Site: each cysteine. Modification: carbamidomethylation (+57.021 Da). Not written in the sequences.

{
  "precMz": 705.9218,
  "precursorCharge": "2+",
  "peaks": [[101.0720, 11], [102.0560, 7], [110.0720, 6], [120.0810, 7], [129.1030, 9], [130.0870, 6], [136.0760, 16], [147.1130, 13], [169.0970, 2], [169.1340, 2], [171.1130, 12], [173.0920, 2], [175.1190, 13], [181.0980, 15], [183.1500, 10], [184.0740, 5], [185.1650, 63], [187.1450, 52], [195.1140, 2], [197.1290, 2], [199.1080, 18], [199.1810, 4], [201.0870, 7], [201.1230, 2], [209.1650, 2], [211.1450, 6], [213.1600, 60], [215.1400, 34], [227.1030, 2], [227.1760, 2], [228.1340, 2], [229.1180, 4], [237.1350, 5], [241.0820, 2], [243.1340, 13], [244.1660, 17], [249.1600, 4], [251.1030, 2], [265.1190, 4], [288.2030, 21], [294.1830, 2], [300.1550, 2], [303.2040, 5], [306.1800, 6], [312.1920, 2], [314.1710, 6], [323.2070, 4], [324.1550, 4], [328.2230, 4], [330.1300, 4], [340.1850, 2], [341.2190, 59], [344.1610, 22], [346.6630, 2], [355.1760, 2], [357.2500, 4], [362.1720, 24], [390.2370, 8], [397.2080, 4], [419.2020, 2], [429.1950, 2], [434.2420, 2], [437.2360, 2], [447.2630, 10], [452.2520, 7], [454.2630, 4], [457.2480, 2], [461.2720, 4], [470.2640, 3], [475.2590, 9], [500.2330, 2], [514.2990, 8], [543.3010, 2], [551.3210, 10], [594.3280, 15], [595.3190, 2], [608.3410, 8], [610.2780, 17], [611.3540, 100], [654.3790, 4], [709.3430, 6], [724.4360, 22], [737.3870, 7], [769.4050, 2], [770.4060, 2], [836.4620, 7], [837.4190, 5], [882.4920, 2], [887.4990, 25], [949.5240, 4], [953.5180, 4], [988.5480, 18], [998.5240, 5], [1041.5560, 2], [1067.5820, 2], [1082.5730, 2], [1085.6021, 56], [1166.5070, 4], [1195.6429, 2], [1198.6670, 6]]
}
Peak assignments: immonium E at 102.0560, immonium Y at 136.0760, internal PT-28 at 171.1130, y1 at 175.1190, internal PT-18 at 181.0980, internal LP-28 at 183.1500, a2 at 185.1650, internal PP at 195.1140, internal PT at 199.1080, internal IL-28 at 199.1810, internal LP at 211.1450, b2 at 213.1600, internal EL-28 at 215.1400, internal PE at 227.1030, internal IL at 227.1760, internal EL at 243.1340, internal TY at 265.1190, y2 at 288.2030, internal LPT-18 at 294.1830, internal LPT at 312.1920, internal PPE at 324.1550, internal PEL at 340.1850, internal PTY-18 at 344.1610, internal PTY at 362.1720, internal LPTY at 475.2590, y4 at 514.2990, y9^2 at 543.3010, y5-17 at 594.3280, y5 at 611.3540, y6 at 724.4360, y7 at 887.4990, y8 at 988.5480, y9-18 at 1067.5820, y9 at 1085.6021
Likeliest peptide: VILPTYLPPELR
How sure: 0.99
Precursor error: +0.6 ppm
Intensity explained: 60%
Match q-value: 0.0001
Source protein: Small ribosomal subunit protein mS27 (mrp13, Q7RYW7)
Taxon: Neurospora crassa
Observed mass: 1409.829 Da

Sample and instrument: The biological source of the sample is Neurospora crassa. Conditions of this sample: strain: FGSC 2489; genotype: wild type; medium: Vogel's salts, pre-grown on 2% sucrose; treatment: D-xylose; dose: 2 mM; time: 2 minute. Cleavage enzyme: trypsin. MS instrument: Q Exactive.